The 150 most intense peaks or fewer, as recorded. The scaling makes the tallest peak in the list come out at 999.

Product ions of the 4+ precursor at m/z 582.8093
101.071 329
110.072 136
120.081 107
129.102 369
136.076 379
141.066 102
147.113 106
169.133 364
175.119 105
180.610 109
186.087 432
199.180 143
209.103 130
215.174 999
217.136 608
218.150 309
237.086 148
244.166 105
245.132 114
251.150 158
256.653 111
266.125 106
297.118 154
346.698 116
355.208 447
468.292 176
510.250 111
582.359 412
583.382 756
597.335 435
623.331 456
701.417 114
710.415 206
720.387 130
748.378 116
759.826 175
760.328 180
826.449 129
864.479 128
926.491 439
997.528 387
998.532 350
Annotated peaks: 147.113 [y1 +K]; 218.150 [y2 +A]; 355.208 [y3 +H]; 468.292 [y4 +I]; 597.335 [y5 +E]; 710.415 [y6 +I]; 926.491 [y8 +TD]; 997.528 [y9 +A]; 748.378 [y15^2+]; 245.132 [b2 +IM]; 623.331 [b5 +IHQ]; 720.387 [b6 +P]; 129.102 [y1-H2O]; 217.136 [a2]; 186.087 [internal QG]; 209.103 [internal HA]; 251.150 [internal IH]; 266.125 [internal HQ]; 510.250 [internal MIHQ]; 101.071 [imm Q]; 110.072 [imm H]; 998.532 [y9 isotope]
Peptide call: IMIHQPLGGAQGQATDIEIHAK (confidence 0.99)
Chemical formula: C101H166N30O31S | Calculated monoisotopic mass: 2327.2056 Da | Mass error: +1.1 ppm | Backbone bonds with an ion: 12 of 21 | Order not shown by the fragments: I1-M2, I3-Q5, G8-Q13, T15-D16

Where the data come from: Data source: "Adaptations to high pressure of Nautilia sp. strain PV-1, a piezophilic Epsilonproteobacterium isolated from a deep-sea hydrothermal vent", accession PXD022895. Material from Nautilia sp. PV-1 was analysed. Sample details: strain: PV-1; material: cells; genome: NZ_CP026530. Enzymatic digestion was performed using trypsin. Spectra from Q Exactive HF.